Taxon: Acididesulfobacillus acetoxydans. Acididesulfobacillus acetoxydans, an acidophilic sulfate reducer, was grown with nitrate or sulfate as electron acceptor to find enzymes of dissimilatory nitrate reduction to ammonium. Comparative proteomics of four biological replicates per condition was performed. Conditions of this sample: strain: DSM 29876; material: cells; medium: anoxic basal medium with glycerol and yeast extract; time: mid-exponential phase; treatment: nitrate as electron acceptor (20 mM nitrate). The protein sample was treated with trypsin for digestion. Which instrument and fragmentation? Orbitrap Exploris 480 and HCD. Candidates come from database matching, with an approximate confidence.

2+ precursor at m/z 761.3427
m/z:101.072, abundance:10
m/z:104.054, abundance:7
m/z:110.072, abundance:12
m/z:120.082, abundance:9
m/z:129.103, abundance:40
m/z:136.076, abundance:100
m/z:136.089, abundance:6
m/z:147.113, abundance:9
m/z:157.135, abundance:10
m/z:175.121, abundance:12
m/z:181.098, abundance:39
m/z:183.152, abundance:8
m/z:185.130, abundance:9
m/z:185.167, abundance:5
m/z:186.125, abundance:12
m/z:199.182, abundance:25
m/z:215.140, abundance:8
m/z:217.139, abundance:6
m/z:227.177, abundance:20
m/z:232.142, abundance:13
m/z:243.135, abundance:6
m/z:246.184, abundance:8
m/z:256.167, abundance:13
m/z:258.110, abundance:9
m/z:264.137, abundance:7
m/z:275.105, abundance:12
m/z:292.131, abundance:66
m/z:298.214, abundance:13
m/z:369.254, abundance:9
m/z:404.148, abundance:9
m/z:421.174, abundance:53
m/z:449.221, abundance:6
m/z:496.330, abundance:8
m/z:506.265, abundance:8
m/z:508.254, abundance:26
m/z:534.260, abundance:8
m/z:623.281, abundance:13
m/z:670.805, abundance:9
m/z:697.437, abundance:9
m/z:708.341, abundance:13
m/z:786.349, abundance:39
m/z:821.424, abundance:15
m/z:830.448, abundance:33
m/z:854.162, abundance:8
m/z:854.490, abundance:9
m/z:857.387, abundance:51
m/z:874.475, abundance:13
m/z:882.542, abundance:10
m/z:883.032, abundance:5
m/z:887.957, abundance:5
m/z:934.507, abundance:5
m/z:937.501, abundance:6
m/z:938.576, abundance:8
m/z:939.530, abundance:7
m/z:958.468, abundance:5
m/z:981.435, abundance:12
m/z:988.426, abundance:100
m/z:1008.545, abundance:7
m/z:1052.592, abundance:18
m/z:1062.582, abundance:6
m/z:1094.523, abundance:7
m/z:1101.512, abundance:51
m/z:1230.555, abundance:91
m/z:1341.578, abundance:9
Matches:
- YQEIMAYDFEGR (confidence 0.99)
Modified residues: none
Molecular formula: C68H96N16O22S
Theoretical neutral mass: 1520.6606 Da
Mass error: +6.7 ppm
Backbone bonds with an ion: 9 of 11
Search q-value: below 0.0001
Taxon: Acididesulfobacillus acetoxydans
Precursor neutral mass: 1520.671 Da
Order taken from the database: Y1-Q2, F9-E10
Matched peaks: immonium Q at 101.072 | immonium M at 104.054 | immonium F at 120.082 | immonium Y at 136.076 | y1 at 175.121 | internal EI-CO at 215.140 | y2 at 232.142 | internal EI at 243.135 | internal QE at 258.110 | a2 at 264.137 | b2-NH3 at 275.105 | b2 at 292.131 | b3-NH3 at 404.148 | b3 at 421.174 | a4 at 506.265 | y4 at 508.254 | b4 at 534.260 | y5 at 623.281 | y11-H2O²⁺ at 670.805 | y6 at 786.349 | y7 at 857.387 | y8 at 988.426 | y9 at 1101.512 | y10 at 1230.555 | y11-NH3 at 1341.578
Likely co-fragmented peptide: LLAALAAEGKPQDPLFQQIVAKKDHLVK, 4+, precursor 761.20. Ions: y1 at 147.113 | b2 at 227.177 | y2 at 246.184 | b3 at 298.214 | b4 at 369.254 | y4 at 496.330 | b10 at 938.576